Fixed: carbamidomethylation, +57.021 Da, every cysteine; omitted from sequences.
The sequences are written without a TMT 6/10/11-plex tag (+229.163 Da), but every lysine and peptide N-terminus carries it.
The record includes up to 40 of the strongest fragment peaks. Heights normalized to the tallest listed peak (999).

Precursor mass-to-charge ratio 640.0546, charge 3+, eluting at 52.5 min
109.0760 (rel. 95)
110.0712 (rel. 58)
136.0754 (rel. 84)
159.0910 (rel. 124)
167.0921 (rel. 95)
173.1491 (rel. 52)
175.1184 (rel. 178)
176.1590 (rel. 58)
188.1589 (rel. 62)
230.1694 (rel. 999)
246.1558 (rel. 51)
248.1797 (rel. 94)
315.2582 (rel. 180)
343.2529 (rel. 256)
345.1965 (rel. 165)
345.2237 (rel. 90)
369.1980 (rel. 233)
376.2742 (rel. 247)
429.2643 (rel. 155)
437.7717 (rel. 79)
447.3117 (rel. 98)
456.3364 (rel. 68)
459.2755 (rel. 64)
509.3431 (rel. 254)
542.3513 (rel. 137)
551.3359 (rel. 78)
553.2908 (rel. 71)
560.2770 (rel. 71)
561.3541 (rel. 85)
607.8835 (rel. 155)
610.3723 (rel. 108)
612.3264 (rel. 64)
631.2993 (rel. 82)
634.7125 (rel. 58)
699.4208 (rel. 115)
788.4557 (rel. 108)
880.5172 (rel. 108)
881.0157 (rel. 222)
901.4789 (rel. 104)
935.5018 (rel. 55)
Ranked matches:
* IIQDSDKVNAK (99%)
PTMs: only the fixed ones
Matched intensity: 48%
Bond coverage: 7 of 10
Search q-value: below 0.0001
Protein: Dedicator of cytokinesis protein 11 (Dock11, A2AF47)
Protein positions: 1814-1824
Taxon: Mus musculus
Observed mass: 1917.142 Da
Stretches of unproven order: Q3-D4, S5-D6, K7-V8
Peak annotations: {"230.1694": "intact tag", "315.2582": "a(1)", "343.2529": "b(1)", "376.2742": "y(1)", "447.3117": "y(2)", "456.3364": "b(2)", "509.3431": "y(5)++", "561.3541": "y(3)", "610.3723": "y(7)++", "699.4208": "b(4)", "788.4557": "y(10)++", "901.4789": "b(6)"}

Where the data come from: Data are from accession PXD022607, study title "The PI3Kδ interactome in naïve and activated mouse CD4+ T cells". The sample analysed here came from Mus musculus. Conditions of this sample: material: CD4+ T cell blasts; extract: streptavidin affinity purification; mixed: p110δ-AviTag vs control pull-down, unstimulated vs TCR-stimulated. Enzyme used for proteolysis: trypsin. Peptides were fragmented with HCD and the spectra were recorded on Q Exactive Plus.